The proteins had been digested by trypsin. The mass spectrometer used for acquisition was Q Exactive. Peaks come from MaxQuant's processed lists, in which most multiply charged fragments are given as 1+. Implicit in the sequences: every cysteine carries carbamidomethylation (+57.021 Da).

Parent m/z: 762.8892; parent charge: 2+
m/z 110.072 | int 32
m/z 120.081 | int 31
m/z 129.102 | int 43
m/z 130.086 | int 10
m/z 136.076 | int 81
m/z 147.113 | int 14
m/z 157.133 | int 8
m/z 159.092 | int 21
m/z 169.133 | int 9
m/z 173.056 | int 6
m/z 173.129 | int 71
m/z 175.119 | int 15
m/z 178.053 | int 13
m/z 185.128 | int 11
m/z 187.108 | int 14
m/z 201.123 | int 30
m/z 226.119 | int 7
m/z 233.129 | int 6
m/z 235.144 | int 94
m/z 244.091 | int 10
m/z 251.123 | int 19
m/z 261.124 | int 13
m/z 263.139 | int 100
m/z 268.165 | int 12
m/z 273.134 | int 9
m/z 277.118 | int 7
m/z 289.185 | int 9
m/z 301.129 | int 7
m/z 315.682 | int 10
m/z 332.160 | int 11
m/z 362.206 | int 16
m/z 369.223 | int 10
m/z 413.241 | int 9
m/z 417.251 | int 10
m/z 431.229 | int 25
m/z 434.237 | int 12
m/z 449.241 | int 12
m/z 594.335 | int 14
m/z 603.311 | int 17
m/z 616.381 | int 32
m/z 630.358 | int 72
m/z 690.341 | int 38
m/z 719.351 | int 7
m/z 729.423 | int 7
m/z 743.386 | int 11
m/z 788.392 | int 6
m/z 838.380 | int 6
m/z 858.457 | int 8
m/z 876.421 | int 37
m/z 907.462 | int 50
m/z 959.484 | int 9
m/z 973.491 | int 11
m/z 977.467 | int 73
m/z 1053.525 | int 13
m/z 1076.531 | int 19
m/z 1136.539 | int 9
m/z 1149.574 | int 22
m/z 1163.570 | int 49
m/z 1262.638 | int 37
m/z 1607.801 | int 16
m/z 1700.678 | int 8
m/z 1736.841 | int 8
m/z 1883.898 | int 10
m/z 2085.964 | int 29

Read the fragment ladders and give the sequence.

A neutral mass of 1523.764 Da follows from the precursor at m/z 762.8892 with charge 2+.

For the y series, read from the C-terminus and start from water plus a proton (19.018):
y1 147.113: +128.095 = K
y3 289.185: +142.072 = a mass that would fit A + A
y(n) 603.311: +314.126 = a gap (could be Q + W, in either order)
y(n) 690.341: +87.030 = S
y(n) 876.421: +186.080 = W
y(n) 977.467: +101.046 = T
y(n) 1076.531: +99.064 = V
y(n) 1163.570: +87.039 = S
y(n) 1262.638: +99.068 = V
Interval from the last y ion to the full peptide (MH+): 262.13 = a gap (could be V + Y, in either order)

The b series goes from the N-terminus, and its starting value is a proton (1.007):
b2 263.139: +262.132 = a gap (could be V + Y, in either order)
b3 362.206: +99.067 = V
b4 449.241: +87.035 = S

What the steps support is (262.132 Da)VSVTWS(314.126 Da)(142.072 Da)K; they leave the rest open.

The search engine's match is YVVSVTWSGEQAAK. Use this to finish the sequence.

262.132 = YV (calculated 262.132)
314.126 = GEQ (calculated 314.123)
142.072 = AA (calculated 142.074)
Whole peptide: calculated 1523.762 Da, measured 1523.764.

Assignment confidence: secure, 99%
Annotation: y(1)-H2O at 129.102, y(1)-NH3 at 130.086, Y immonium at 136.076, y(1) at 147.113, W immonium at 159.092, internal VS at 187.108, y(2)-NH3 at 201.123, a(2) at 235.144, b(2) at 263.139, y(3) at 289.185, b(3) at 362.206, b(4)-H2O at 431.229, b(4) at 449.241, y(6) at 603.311, y(7) at 690.341, y(8) at 876.421, y(9) at 977.467, y(10) at 1076.531, y(11) at 1163.570, y(12) at 1262.638